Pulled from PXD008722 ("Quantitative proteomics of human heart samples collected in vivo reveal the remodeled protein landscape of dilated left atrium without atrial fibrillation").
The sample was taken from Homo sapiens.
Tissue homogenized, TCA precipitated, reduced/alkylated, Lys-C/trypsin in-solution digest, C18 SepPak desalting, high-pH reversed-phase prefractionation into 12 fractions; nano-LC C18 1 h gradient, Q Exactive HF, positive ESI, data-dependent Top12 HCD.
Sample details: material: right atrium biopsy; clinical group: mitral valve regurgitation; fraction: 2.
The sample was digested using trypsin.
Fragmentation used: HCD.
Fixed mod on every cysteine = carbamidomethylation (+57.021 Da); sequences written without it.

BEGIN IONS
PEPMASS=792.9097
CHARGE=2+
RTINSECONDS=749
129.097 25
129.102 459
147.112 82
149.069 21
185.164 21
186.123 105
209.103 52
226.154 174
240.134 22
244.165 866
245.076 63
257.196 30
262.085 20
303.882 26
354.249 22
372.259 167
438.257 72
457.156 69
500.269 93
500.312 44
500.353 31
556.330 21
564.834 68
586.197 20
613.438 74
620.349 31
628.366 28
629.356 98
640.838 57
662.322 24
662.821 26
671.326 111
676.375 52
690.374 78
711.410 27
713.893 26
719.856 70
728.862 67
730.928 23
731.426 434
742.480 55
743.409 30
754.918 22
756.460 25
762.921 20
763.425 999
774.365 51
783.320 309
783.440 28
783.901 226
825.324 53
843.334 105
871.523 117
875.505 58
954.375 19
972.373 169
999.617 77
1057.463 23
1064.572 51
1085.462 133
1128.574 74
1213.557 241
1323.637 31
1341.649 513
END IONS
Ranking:
1. (pyro)-QTDEEKEELKKPK, 0.99
Modifications: cyclisation to pyroglutamate on the N-terminus
Formula: C68H113N17O26
Calculated monoisotopic mass: 1583.8043 Da
Precursor error: +0.4 ppm
Share of listed intensity explained: 60%
Bonds covered: 10 of 12
Taxon: Homo sapiens
Peak assignments: {"129.102": "y1-H2O", "147.112": "y1", "226.154": "y2-H2O", "244.165": "y2", "245.076": "int(DE)", "257.196": "int(KK)", "354.249": "y3-H2O", "372.259": "y3", "457.156": "b4", "500.269": "int(KEEL)", "500.312": "y8++", "500.353": "y4", "564.834": "y9++", "586.197": "b5", "613.438": "y5", "620.349": "y10-H2O++", "629.356": "y10++", "662.322": "b11-H2O++", "662.821": "b11-NH3++", "671.326": "b11++", "719.856": "b12++", "742.480": "y6", "783.901": "precursor-H2O++", "825.324": "b7-H2O", "843.334": "b7", "871.523": "y7", "972.373": "b8", "999.617": "y8", "1057.463": "a9", "1085.462": "b9", "1213.557": "b10", "1323.637": "b11-H2O", "1341.649": "b11"}